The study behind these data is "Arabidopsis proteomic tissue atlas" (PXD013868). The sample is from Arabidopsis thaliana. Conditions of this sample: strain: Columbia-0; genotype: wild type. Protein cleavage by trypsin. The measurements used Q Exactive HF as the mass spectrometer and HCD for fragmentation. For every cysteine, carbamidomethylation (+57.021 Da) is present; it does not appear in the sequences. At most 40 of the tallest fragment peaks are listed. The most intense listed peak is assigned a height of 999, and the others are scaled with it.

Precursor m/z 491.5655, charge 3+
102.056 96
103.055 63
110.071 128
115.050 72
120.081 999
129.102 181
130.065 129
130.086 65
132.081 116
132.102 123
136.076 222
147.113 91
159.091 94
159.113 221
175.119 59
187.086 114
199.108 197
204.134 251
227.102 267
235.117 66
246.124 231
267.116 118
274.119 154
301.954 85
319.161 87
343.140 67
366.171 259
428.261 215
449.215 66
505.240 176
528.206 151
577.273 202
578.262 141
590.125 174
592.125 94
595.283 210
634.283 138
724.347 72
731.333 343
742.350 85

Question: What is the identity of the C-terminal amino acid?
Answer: It is lysine (K).

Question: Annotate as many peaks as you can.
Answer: 147.113 = y(1) +K; 204.134 = y(2) +G; 319.161 = y(3) +D; 505.240 = y(4) +W; 634.283 = y(5) +E; 731.333 = y(6) +P; 366.171 = y(6)^2; 595.283 = b(5); 742.350 = b(6) +F; 129.102 = y(1)-18; 130.086 = y(1)-17; 449.215 = b(4)-17; 577.273 = b(5)-18; 578.262 = b(5)-17; 724.347 = b(6)-18; 199.108 = int(PE-28); 227.102 = int(PE); 528.206 = int(PEWD); 102.056 = Imm-E; 110.071 = Imm-H; 120.081 = Imm-F; 159.091 = Imm-W

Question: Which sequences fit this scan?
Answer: QHTVEFPEWDGK
Reliability: near certain

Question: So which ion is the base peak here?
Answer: m/z 120.081 is due to Imm-F, that is, the immonium ion of phenylalanine.

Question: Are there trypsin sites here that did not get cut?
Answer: No, none.

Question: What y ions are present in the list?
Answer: y1, y2, y3, y4, y5 and y6.